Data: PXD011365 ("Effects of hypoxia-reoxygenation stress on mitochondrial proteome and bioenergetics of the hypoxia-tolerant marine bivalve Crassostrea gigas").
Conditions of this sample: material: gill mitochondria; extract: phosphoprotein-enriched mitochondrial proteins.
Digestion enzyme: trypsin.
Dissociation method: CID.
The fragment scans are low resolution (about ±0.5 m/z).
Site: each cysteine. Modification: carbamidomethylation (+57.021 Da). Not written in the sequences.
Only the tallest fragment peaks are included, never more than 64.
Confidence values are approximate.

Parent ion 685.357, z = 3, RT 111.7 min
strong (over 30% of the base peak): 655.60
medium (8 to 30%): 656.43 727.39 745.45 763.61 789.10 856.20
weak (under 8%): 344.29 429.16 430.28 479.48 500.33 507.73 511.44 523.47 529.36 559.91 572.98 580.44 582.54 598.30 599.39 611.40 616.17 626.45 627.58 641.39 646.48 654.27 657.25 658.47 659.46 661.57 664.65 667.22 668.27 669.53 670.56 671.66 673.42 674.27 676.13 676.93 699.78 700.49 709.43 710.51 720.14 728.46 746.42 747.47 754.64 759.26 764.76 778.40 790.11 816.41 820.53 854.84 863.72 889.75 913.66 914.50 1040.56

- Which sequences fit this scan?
  #1 GGLTSLSEPPTGPGFGVRPDL - very high, 99%

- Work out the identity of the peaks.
  344.29 = y3, 500.33 = y4, 655.60 = y13^2+, 763.61 = y15^2+, 863.72 = y17^2+, 745.45 = b8, 1040.56 = b11, 626.45 = b14^2+, 856.20 = b18^2+, 727.39 = b8-H2O, 746.42 = b8 13C